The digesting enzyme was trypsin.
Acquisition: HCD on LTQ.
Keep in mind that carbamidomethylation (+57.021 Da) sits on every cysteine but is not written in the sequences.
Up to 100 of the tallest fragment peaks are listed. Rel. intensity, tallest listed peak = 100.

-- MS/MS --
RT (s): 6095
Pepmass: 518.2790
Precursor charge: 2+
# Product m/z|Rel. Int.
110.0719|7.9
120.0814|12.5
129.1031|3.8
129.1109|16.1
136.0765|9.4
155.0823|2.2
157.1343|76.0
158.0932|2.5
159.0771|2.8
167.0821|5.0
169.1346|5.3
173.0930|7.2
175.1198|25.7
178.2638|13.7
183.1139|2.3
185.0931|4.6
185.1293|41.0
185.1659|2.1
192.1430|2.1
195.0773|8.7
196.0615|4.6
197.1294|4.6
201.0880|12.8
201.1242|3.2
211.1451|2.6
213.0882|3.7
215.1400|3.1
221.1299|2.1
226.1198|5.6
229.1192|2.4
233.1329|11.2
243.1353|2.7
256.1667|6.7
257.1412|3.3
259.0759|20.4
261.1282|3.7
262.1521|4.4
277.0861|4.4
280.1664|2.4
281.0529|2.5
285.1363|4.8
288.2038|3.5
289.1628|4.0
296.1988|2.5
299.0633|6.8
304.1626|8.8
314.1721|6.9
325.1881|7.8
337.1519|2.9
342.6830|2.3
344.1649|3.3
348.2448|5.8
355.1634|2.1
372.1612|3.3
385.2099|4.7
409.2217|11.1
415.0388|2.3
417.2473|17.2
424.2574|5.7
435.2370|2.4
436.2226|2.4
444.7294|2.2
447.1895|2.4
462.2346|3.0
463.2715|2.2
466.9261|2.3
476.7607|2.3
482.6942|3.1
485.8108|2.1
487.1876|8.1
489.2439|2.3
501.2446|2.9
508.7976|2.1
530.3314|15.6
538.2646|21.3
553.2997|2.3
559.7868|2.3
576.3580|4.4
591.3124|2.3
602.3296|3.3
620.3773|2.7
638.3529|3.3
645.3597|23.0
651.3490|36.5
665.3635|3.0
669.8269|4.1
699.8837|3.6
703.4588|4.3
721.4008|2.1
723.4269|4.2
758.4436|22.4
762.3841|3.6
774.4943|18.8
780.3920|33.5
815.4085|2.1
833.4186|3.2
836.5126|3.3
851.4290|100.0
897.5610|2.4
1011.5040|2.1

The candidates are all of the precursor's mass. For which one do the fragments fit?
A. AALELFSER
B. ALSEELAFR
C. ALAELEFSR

Answer: C

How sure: 99%
Peak labels: 120.08 [immonium F], 157.13 [a2], 158.09 [y1-17], 173.09 [internal-AE-28], 175.12 [y1], 185.13 [b2], 201.09 [internal-AE], 215.14 [internal-EL-28], 243.14 [internal-EL], 256.17 [b3], 262.15 [y2], 314.17 [internal-LAE], 385.21 [b4], 409.22 [y3], 538.26 [y4], 651.35 [y5], 762.38 [y6-18], 780.39 [y6], 833.42 [y7-18], 851.43 [y7]